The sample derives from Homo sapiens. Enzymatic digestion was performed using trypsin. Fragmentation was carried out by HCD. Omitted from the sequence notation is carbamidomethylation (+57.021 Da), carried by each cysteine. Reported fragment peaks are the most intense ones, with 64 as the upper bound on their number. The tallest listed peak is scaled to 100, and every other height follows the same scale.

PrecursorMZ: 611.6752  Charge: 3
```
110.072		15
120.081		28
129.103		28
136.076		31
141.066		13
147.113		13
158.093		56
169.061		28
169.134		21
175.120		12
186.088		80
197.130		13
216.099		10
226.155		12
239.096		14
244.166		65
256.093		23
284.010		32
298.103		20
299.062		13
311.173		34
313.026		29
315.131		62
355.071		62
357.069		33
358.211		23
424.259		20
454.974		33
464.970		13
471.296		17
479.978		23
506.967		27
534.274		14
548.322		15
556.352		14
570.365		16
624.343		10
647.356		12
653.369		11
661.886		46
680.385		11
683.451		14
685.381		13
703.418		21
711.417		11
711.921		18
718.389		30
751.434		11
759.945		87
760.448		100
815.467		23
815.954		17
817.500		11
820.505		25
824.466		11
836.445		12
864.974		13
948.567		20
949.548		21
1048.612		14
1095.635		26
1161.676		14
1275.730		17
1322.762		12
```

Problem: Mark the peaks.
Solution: y13^2 isotope 760.448, y13^2 759.945, b2 186.088, y2 244.166, b3 315.131, a2 158.093, y11^2 661.886, PVN internal 311.173, y1-H2O 129.103, b2-NH3 169.061, F immonium 120.081, y13^3 506.967, y9 1095.635, y7 820.505, y14-H2O^2 815.467, y3 358.211, PV-CO internal 169.134, y8 948.567, b3-NH3 298.103, PVNL internal 424.259, y12^2 isotope 711.921, y4 471.296, y14-NH3^2 815.954, y5 570.365, H immonium 110.072, y9^2 548.322, y6 683.451, y1 147.113, PV internal 197.130, y2-H2O 226.155, y11 1322.762, y11-NH3^2 653.369, y14^2 824.466, y12^2 711.417, y13-NH3^2 751.434

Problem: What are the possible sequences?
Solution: NAEPVNLFQHLVLNPK (prob. 0.99)